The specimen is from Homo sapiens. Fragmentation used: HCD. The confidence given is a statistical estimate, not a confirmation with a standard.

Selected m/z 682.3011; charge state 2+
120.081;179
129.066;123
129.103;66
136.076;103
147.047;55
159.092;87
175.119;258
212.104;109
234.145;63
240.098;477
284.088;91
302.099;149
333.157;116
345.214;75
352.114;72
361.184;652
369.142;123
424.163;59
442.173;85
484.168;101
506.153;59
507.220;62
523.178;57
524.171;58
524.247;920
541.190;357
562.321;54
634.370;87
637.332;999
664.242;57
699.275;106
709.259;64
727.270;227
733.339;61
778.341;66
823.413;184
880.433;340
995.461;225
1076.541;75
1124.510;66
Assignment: (-17.03)-QQEDGWLYGER
Confidence in the match: 0.99
Next best: none
Modified residues: cyclisation to pyroglutamate on the N-terminus | Formula: C60H82N16O21 | Monoisotopic mass: 1362.5840 Da | Bonds covered: 8 of 10 | Species: Homo sapiens | Neutral mass: 1362.588 Da
Peaks accounted for:
136.076  Imm-Y
159.092  Imm-W
175.119  y1+
212.104  a2+
240.098  b2+
284.088  internal EDG-H2O
302.099  internal EDG
352.114  b3-NH3+
361.184  y3+
369.142  b3+
484.168  b4+
507.220  y4-NH3+
523.178  b5-H2O+
524.247  y4+
541.190  b5+
637.332  y5+
699.275  a6+
709.259  b6-H2O+
727.270  b6+
823.413  y6+
880.433  y7+
995.461  y8+
1124.510  y9+